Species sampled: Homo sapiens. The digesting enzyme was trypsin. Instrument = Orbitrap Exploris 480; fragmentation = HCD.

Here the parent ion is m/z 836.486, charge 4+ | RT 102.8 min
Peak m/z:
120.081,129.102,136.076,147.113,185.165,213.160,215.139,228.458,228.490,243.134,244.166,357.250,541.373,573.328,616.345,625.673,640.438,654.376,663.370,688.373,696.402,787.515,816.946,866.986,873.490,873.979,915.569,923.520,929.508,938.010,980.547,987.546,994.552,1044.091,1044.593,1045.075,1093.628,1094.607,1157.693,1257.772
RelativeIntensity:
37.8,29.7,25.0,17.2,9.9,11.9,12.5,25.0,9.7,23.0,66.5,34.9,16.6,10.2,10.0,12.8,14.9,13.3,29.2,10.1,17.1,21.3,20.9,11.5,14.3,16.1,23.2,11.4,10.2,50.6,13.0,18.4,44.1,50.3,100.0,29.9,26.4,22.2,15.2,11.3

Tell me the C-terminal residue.
Lysine (K).

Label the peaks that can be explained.
  120.08 imm(F)
  129.10 y1-H2O
  147.11 y1
  185.17 internal-LV-CO
  213.16 internal-LV
  215.14 internal-LE-CO
  243.13 internal-LE
  244.17 y2
  357.25 y3
  541.37 y5
  625.67 b15^3
  640.44 y6
  663.37 b16^3
  696.40 b17^3
  787.52 y7
  816.95 b13^2
  873.49 b14^2
  915.57 y8
  929.51 b15-NH3^2
  938.01 b15^2
  994.55 b16^2
  1044.09 b17^2
  1044.59 b17^2 isotope
  1093.63 b18^2
  1157.69 y10

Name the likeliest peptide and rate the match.
1) LWLRPETHTKEQILELVVLEQFVAILPK (very high)

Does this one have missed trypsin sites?
1 left uncut: after K10.

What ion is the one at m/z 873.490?
What appears at m/z 873.490 is b14^2, namely the first 14 residues (LWLRPETHTKEQIL), charge 2+.

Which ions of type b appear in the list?
b13, b14, b15, b16, b17 and b18.